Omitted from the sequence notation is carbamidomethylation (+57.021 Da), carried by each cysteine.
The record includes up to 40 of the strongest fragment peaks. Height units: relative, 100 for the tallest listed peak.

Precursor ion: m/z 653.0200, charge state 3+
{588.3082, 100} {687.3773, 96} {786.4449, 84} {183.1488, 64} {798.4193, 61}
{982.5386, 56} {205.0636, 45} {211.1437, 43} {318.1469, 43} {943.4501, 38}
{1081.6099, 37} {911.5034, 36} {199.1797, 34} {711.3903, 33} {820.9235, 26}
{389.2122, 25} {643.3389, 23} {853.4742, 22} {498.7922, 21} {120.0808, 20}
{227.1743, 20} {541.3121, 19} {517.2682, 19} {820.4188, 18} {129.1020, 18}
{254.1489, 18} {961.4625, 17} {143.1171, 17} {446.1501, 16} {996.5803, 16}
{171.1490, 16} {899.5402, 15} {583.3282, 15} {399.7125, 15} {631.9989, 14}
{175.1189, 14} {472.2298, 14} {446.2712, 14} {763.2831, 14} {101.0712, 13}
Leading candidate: LLSCTLEGSPIVVAQNQK
How sure: high, 90%
PTMs: only the fixed ones
Molecular formula: C84H145N23O28S
Precursor error: +1.6 ppm
Cleavages seen: 7 of 17
Residues the ladder does not order: S3-S9, P10-I11, N16-K18
Assignments: y5 = 588.3082; y6 = 687.3773; y7 = 786.4449; b9-H2O = 943.4501; a2 = 199.1797; y3 = 389.2122; y9++ = 498.7922; b2 = 227.1743; y4 = 517.2682; y1-H2O = 129.1020; b9 = 961.4625; y9 = 996.5803; Q immonium = 101.0712

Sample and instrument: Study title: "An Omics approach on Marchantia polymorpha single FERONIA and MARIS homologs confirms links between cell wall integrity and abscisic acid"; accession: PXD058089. In terms of species, the sample is from Marchantia polymorpha. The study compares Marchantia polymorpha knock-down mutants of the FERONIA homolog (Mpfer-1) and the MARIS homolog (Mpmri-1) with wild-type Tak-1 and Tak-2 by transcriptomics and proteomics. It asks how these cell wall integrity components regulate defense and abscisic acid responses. The sample: run type: fraction series; material: thallus with rhizoids; pooled conditions: Tak-1, Tak-2, Mpfer-1, Mpmri-1; extract: strong cation exchange fractionation; fraction: SCX fraction 6. Digest: trypsin. Acquisition: HCD on Q Exactive Plus.